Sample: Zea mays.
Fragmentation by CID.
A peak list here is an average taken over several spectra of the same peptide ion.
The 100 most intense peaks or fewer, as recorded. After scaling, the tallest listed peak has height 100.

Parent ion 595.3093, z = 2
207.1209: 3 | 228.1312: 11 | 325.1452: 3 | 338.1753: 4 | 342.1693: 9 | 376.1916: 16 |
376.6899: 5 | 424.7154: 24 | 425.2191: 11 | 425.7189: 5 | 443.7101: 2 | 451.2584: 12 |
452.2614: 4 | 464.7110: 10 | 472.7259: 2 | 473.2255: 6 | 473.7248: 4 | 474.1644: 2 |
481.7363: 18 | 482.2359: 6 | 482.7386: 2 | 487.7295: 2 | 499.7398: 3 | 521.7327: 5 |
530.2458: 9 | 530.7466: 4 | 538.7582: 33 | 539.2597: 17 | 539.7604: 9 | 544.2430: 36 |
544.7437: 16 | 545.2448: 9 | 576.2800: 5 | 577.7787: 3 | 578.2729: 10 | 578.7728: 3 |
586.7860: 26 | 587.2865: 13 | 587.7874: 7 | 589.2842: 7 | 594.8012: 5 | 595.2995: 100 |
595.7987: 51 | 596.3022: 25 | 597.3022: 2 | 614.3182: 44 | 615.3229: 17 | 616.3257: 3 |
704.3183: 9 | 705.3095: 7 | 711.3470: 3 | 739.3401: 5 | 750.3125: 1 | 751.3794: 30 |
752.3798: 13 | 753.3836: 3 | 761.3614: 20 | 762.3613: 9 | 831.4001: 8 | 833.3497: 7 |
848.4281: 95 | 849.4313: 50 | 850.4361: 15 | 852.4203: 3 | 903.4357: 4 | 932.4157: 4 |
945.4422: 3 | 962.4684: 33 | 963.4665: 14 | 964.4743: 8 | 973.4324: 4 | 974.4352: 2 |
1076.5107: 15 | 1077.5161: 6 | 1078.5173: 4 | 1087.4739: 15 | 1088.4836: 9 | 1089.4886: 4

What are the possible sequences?
1. INNPHYLYR, probability 0.99

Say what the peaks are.
b2	228.1312
b3-NH3	325.1452
y2	338.1753
b3	342.1693
y5++	376.1916
y5++ M+1	376.6899
y6++	424.7154
y6++ M+1	425.2191
y6++ M+2	425.7189
y3	451.2584
y3 M+1	452.2614
y7-NH3++	473.2255
y7-NH3++ M+1	473.7248
y7++	481.7363
y7++ M+1	482.2359
y7++ M+2	482.7386
y8-NH3++	530.2458
y8-NH3++ M+1	530.7466
y8++	538.7582
y8++ M+1	539.2597
y8++ M+2	539.7604
b5	576.2800
parent-NH3++	586.7860
parent-NH3++ M+1	587.2865
parent-NH3++ M+2	587.7874
parent++	595.2995
parent++ M+1	595.7987
y4-H2O	596.3022
y4-H2O M+1	597.3022
y4	614.3182
y4 M+1	615.3229
y4 M+2	616.3257
a6	711.3470
b6	739.3401
y5	751.3794
y5 M+1	752.3798
y5 M+2	753.3836
y6-NH3	831.4001
y6	848.4281
y6 M+1	849.4313
y6 M+2	850.4361
b7	852.4203
y7-NH3	945.4422
y7	962.4684
y7 M+1	963.4665
y7 M+2	964.4743
y8	1076.5107
y8 M+1	1077.5161
y8 M+2	1078.5173

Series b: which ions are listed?
b2, b3, b5, b6 and b7.

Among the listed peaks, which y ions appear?
y2, y3, y4, y5, y6, y7 and y8.

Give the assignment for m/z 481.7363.
m/z: 481.7363 | Ion: y7++ | Description: the last 7 residues (NPHYLYR), charge 2+